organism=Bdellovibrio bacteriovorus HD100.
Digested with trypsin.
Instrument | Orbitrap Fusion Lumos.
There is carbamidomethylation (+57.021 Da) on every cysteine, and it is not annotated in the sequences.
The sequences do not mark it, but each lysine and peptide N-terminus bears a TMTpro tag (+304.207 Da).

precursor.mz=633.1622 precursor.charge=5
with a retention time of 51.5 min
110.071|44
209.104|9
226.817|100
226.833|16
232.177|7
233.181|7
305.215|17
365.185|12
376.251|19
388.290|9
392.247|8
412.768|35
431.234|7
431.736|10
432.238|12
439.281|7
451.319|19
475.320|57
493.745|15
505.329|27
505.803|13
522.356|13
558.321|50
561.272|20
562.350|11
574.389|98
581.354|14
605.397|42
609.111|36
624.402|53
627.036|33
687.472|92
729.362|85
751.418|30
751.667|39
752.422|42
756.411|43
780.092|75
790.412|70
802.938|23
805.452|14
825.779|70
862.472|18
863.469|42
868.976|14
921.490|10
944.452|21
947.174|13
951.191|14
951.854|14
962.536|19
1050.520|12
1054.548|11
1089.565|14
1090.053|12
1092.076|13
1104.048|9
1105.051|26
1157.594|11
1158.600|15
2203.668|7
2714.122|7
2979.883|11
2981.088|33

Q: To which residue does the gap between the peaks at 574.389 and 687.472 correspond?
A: Measured gap 113.083 versus residue mass 113.084: a match to leucine or isoleucine (L/I).

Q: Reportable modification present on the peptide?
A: Modifications to report: none.

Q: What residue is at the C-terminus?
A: R, that is, arginine.

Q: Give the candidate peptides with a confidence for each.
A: AVVIHADKDDLKSQPAGNSGAR 99%

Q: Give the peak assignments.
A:
ion	m/z
y6	561.272
y8 +PA	729.362
y8(2+)	365.185
y10 +SQ	944.452
y13(2+) +DLK	802.938
y16(3+) +DKD	756.411
y17(3+) +A	780.092
y18(3+) +H	825.779
y19(3+) +I	863.469
b1 +A	376.251
b2 +V	475.320
b3 +V	574.389
b4 +I	687.472
b5(2+) +H	412.768
b7(2+) +AD	505.803
b10(3+) +KDD	558.321
b6-H2O(2+)	439.281
int HA	209.104
imm H	110.071
tag ion	305.215